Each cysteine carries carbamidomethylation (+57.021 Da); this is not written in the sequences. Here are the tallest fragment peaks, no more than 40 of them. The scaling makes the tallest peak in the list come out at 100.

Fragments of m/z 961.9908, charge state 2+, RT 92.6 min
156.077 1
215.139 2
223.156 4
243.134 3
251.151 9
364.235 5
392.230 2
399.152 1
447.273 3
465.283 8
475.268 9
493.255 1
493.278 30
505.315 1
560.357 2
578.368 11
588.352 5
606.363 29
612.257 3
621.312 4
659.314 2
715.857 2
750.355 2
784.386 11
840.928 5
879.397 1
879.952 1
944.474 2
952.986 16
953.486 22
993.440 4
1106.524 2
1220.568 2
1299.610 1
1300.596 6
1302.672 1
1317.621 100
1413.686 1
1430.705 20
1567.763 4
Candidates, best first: {"EILHLPNLNEEQRNGF": "99%"}
PTMs: none
Formula: C84H131N25O27
Explained intensity: 88%
Cleavages seen: 11 of 15
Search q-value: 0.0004
Precursor neutral mass: 1921.967 Da
Residues the ladder does not order: E1-I2, R13-F16
Marked peaks:
- a2, 215.139
- LH-28 internal, 223.156
- b2, 243.134
- LH internal, 251.151
- ILH internal, 364.235
- a4, 465.283
- b4-18, 475.268
- y4, 493.255
- b4, 493.278
- a5, 578.368
- b5-18, 588.352
- b5, 606.363
- y5, 621.312
- y11^2, 659.314
- y6, 750.355
- y13^2, 784.386
- y14^2, 840.928
- y7, 879.397
- prec-18^2, 952.986
- prec-17^2, 953.486
- y8, 993.440
- y9, 1106.524
- y10, 1220.568
- y11-18, 1299.610
- y11-17, 1300.596
- b11, 1302.672
- y11, 1317.621
- y13, 1567.763

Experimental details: Sample: Homo sapiens. Conditions of this sample: method: Orbitrap Fusion Lumos, chymotrypsin digest, EThcD. The protease here was chymotrypsin. These are HCD spectra.